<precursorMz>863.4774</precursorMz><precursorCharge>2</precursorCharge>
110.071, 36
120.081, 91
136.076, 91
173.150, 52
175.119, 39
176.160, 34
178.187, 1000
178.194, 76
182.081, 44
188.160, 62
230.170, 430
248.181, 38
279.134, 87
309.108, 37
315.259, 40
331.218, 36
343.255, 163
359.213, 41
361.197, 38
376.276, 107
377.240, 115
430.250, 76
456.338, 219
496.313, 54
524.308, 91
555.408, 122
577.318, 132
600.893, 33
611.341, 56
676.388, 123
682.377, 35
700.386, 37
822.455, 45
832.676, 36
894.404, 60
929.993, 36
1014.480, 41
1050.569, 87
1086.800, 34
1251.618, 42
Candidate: [TMT6plex]-EAFVVEEW[Dioxidation]VK[TMT6plex] [very likely]
PTMs: a TMT 6/10/11-plex tag on the N-terminus, dioxidation on W8 and a TMT 6/10/11-plex tag on K10; Formula: C75[13C]8H126N14[15N]2O23; Monoisotopic mass: 1724.9391 Da; Share of listed intensity explained: 30%; From protein: Coatomer subunit beta' (COPB2, P35606); Protein positions: 803-812
Matched peaks: 120.081 [imm(F)]; 230.170 [tag ion]; 331.218 [a1]; 359.213 [b1]; 376.276 [y1]; 430.250 [b2]; 577.318 [b3]; 676.388 [b4]; 822.455 [y4]; 1050.569 [y6]; 1251.618 [b8]

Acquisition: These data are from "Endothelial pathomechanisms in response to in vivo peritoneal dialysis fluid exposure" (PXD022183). Source organism: Homo sapiens. The enzyme used for digestion was trypsin. Precursors were fragmented using HCD; instrument: Q Exactive.